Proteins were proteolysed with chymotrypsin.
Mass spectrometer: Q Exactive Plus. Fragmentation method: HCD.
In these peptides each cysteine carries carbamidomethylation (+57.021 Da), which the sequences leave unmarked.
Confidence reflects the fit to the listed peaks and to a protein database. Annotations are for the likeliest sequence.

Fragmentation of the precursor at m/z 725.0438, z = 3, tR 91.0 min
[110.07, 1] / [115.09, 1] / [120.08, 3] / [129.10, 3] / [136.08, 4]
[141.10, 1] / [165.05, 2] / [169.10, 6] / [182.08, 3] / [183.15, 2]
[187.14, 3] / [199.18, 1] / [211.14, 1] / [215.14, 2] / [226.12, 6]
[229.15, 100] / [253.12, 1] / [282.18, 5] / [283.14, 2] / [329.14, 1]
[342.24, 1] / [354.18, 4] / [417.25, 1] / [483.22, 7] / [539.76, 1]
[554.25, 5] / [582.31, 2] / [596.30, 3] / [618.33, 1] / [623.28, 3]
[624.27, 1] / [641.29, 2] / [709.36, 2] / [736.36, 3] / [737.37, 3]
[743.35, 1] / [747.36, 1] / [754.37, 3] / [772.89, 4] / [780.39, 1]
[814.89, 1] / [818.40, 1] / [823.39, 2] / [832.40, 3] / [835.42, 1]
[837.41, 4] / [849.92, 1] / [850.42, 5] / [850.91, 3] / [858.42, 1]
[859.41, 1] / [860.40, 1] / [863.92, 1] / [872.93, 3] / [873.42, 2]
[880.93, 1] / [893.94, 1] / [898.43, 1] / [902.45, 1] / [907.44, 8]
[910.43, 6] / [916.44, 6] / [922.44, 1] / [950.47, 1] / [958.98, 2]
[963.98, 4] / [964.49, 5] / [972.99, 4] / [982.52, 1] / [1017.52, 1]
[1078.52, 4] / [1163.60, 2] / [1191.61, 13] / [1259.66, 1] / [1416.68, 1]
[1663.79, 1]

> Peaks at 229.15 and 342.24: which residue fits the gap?
The gap amounts to 113.09; the matching residue is leucine or isoleucine (L/I) at residue mass 113.08.

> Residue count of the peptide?
A total of 20 residues.

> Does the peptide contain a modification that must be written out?
None to report.

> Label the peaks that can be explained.
129.10  b2^2
136.08  imm Y
141.10  internal PA-CO
169.10  internal PA
211.14  y2-H2O
226.12  internal PQ
229.15  y2
282.18  internal PAL
283.14  internal PQG
329.14  internal GAEA
342.24  y3
354.18  internal PQGA
483.22  internal PQGAE
539.76  b9^2
554.25  internal PQGAEA
596.30  b10^2
618.33  b5
737.37  b13^2
747.36  b6
772.89  b14^2
837.41  b15^2
863.92  b16-H2O^2
872.93  b16^2
907.44  b17-H2O^2
910.43  b7
916.44  b17^2
963.98  b18-H2O^2
964.49  b18-NH3^2
972.99  b18^2
982.52  y10
1078.52  b9
1191.61  b10

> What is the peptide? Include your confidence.
1. KKMTEEYPALPQGAEASLPL (confidence 0.99)

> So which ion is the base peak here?
The ion at m/z 229.15 is y2, corresponding to the last 2 residues (PL), charge 1+.

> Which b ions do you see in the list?
b2, b5, b6, b7, b9, b10, b13, b14, b15, b16, b17 and b18.